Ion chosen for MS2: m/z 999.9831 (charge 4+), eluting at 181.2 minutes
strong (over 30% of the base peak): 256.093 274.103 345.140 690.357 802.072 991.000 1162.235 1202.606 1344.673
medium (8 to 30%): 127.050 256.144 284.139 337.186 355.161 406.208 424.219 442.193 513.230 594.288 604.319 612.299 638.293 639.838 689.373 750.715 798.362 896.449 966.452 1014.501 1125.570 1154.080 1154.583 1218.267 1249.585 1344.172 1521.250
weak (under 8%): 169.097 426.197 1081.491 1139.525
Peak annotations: 169.097 AP internal, 256.093 b2-H2O+, 256.144 PW-CO internal, 274.103 b2+, 284.139 PW internal, 337.186 APAP internal, 345.140 b3+, 355.161 PQE internal, 424.219 PAPAS internal, 442.193 b4+, 513.230 b5+, 638.293 PQEPW internal, 690.357 y6+, 750.715 y21+++, 802.072 y23+++, 896.449 y25+++, 991.000 y18++, 1014.501 y28+++, 1125.570 y21++, 1154.080 y22++, 1154.583 y22++ M+1, 1162.235 y33+++, 1202.606 y23++, 1218.267 y35+++, 1344.172 y25++, 1344.673 y25++ M+1, 1521.250 y28++
Proposed peptide: [Carbamyl]-TEAPAPASSTPQEPWPGPTAPSPTSRPPWAVDPAFAER
How sure: 0.90
Molecular formula: C179H262N48O57
Calculated monoisotopic mass: 3995.9078 Da
Precursor error: -1.1 ppm
Explained intensity: 85%
Protein: PDZ and LIM domain protein 7 (PDLIM7, Q9NR12)
Location: 196-233
Protein's organism: Homo sapiens
Observed mass: 3995.903 Da
Order not shown by the fragments: T1-E2, P6-T10, P11-E13, P14-W15, P18-A20, P21-D32, P33-R38

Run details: Source organism: Homo sapiens. Experimental condition: material: cells; strain: 143B.TK- and its rho0 derivative (mixed); method: SILAC labelling, Q Exactive; silac mix: rho0 cells versus parental 143B.TK- cells. The proteins were cleaved with trypsin. The fragments were produced by HCD.